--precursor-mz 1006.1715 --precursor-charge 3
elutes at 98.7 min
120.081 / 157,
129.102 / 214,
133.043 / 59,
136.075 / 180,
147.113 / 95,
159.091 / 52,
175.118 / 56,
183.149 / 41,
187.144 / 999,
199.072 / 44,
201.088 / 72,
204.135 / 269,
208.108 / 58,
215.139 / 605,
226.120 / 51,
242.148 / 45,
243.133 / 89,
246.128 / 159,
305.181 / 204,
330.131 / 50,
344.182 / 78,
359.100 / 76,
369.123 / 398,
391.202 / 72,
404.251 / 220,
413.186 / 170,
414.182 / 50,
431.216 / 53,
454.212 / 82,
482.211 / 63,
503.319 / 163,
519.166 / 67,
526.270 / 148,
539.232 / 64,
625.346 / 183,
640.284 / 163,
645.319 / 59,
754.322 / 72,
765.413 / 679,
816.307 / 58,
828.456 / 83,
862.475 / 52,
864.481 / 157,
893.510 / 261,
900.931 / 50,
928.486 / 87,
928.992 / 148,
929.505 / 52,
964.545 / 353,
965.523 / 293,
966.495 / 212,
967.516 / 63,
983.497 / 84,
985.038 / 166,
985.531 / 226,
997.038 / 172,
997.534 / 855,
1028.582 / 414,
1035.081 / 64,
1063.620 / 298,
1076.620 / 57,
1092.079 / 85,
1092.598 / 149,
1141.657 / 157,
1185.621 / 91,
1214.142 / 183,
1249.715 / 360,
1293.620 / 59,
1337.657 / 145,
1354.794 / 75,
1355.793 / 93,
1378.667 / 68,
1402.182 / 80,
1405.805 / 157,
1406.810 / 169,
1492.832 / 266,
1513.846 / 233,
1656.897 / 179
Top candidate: TLESC[+57.0215]GWDVLEAYSGVSVVAKPSTYLGK
Confidence: firm
Modified residues: carbamidomethylation on C5
Precursor error: +0.9 ppm
Organism: Solanum lycopersicum
Precursor neutral mass: 3015.493 Da
Residues whose order the peaks leave open: T1-L2, C5-W7, D8-V9, E11-A12, G15-V16, S17-V18, P22-L26
Ion assignments: y1-H2O at 129.102, immonium C(cam) at 133.043, immonium Y at 136.075, y1 at 147.113, immonium W at 159.091, a2 at 187.144, y2 at 204.135, b2 at 215.139, b3 at 344.182, b4 at 431.216, int(C[+57.0215]GWD) at 519.166, y7 at 765.413, y16++ at 828.456, y8 at 893.510, y18++ at 928.486, y18++ M+1 at 928.992, y9 at 964.545, y19++ at 985.038, y10 at 1063.620, y21++ at 1092.079, y12 at 1249.715, y14 at 1405.805, y14 M+1 at 1406.810, y15 at 1492.832

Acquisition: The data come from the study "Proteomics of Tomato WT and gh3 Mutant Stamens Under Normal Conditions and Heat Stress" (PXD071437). The sample is from Solanum lycopersicum. Experimental condition: strain: Micro-Tom; material: stamens from 10 mm floral buds. enzyme=trypsin. Which instrument? Q Exactive.